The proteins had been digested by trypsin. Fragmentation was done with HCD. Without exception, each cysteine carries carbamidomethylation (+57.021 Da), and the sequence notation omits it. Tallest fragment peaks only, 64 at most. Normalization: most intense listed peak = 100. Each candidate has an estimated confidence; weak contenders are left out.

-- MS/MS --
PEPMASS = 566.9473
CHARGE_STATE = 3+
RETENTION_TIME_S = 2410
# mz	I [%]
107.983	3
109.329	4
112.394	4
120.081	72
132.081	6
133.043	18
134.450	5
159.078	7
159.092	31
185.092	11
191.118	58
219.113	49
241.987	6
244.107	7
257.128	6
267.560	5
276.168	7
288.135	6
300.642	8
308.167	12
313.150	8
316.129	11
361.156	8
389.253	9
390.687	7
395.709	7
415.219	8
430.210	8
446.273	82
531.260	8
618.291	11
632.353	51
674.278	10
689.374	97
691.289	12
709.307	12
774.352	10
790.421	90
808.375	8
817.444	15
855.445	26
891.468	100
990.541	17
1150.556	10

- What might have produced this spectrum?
  FAAGTTCVTTGWGLTR (firm)

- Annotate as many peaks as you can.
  {"891.468": "y8", "689.374": "y6", "790.421": "y7", "446.273": "y4", "120.081": "imm F", "191.118": "a2", "632.353": "y5", "219.113": "b2", "159.092": "imm W", "133.043": "imm C(cam)", "990.541": "y9", "691.289": "b7-18", "308.167": "y5-17^2+", "709.307": "b7", "1150.556": "y10", "389.253": "y3", "808.375": "b8", "361.156": "int TCV", "531.260": "b6-18", "430.210": "b5-18", "276.168": "y2", "395.709": "y7^2+", "159.078": "int GT", "244.107": "int GW"}

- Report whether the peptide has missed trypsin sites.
  No, none.

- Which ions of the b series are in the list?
  b2, b7 and b8.

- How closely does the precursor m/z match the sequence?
  theoretical_mz=566.9471; error=+0.3 ppm.